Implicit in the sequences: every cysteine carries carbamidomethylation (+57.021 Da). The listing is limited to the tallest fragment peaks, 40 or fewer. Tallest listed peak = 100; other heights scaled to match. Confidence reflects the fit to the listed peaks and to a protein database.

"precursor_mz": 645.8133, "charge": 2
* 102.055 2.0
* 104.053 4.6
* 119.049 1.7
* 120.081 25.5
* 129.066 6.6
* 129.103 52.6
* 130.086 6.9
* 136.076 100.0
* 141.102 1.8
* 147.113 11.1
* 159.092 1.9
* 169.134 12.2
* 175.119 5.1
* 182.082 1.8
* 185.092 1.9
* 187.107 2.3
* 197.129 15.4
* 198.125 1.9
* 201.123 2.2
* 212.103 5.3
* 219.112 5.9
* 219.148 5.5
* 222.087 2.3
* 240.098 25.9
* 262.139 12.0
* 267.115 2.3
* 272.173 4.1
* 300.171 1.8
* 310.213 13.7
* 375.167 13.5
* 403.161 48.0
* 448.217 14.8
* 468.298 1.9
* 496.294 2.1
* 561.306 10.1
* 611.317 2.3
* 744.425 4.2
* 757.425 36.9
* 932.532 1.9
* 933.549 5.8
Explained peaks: y1 at 147.11 | y2 at 262.14 | y3 at 448.22 | y4 at 561.31 | y6 at 757.43 | b2 at 240.10 | b3 at 403.16 | y1-H2O at 129.10 | y1-NH3 at 130.09 | b2-H2O at 222.09 | a2 at 212.10 | a3 at 375.17 | internal-PV-CO at 169.13 | internal-PV at 197.13 | internal-LW at 300.17 | internal-PVL at 310.21 | internal-PVLW at 496.29 | internal-PVLWD at 611.32 | immonium M at 104.05 | immonium Y at 136.08 | immonium W at 159.09
Shortlist: {"[-17.0265]-QQYMPVLWDK": "99%"}
PTMs: cyclisation to pyroglutamate on the N-terminus | Elemental formula: C61H87N13O16S | Monoisotopic mass: 1289.6114 Da | Error: +0.5 ppm | Bond coverage: 7 of 9 | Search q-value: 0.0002 | Protein: Replication factor C subunit 1 (SMACR_06758, A0A8S8ZRS9) | Species: Sordaria macrospora

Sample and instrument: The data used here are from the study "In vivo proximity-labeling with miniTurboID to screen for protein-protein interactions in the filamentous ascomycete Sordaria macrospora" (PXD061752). The sample material stems from Sordaria macrospora. Sample conditions: material: mycelium, biotin affinity-enriched proteins; medium: Biomalt maize medium. Proteins were digested with trypsin. Run on Q Exactive HF. Fragments with a clear isotope pattern were recalculated as singly charged ions.